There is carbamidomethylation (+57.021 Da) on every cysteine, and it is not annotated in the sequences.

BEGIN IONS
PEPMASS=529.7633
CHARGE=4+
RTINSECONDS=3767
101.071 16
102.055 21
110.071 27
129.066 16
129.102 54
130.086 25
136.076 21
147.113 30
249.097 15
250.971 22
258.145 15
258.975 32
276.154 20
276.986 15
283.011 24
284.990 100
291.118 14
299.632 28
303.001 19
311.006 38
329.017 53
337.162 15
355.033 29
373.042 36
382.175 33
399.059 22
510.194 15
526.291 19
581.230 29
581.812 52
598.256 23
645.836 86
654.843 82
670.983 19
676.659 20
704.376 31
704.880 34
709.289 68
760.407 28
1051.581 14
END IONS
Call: AQHEDQVEQYKK[GG]ELEK
Conf.: 75%
Runners-up: AQHEDQVEQYK[GG]KELEK 20%
Organism: Homo sapiens
Observed mass: 2115.024 Da
Explained peaks (best match): 147.113 -> y1 | 276.154 -> y2 | 1051.581 -> y7 | 526.291 -> y7++ | 654.843 -> y9++ | 704.376 -> y10++ | 337.162 -> b3 | 581.230 -> b5 | 291.118 -> b5++ | 709.289 -> b6 | 129.102 -> y1-H2O | 130.086 -> y1-NH3 | 258.145 -> y2-H2O | 581.812 -> y8-NH3++ | 645.836 -> y9-H2O++ | 510.194 -> internal QHED | 101.071 -> Q immonium | 102.055 -> E immonium | 110.071 -> H immonium | 136.076 -> Y immonium | 704.880 -> y10++ isotope

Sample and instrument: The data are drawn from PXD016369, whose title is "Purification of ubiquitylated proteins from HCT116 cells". This sample is of Homo sapiens origin. Enzyme: trypsin. MS used: Q Exactive.